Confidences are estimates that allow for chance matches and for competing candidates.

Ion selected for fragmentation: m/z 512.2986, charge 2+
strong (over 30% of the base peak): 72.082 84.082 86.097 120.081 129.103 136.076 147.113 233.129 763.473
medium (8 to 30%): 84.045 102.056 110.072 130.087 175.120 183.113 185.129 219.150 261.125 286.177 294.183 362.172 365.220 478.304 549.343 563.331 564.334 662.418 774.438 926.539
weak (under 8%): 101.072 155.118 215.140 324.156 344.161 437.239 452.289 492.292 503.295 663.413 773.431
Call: PYTLALAFK, probability 0.99
Formula: C51H78N10O12 | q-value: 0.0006 | Protein match: 5-formyltetrahydrofolate cyclo-ligase (MTHFS, P49914) | Species: Homo sapiens | Neutral mass: 1022.583 Da | Residues whose order the peaks leave open: none
Assignments:
86.097  Imm-L/I
233.129  a2
120.081  Imm-F
136.076  Imm-Y
129.103  y1-H2O
147.113  y1
84.082  Imm-K-NH3
763.473  y7
261.125  b2
294.183  y2
365.220  y3
130.087  y1-NH3
926.539  y8
549.343  y5
286.177  int(TLA)
478.304  y4
362.172  b3
185.129  int(LA)
215.140  int(TL)
503.295  parent-H2O²⁺
344.161  b3-H2O

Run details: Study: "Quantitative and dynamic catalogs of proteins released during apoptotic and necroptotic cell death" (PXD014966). This one is from Homo sapiens. Sample conditions: time: 7 h; method: label-free. The peptides come from proteins digested with trypsin. The fragments were produced by HCD.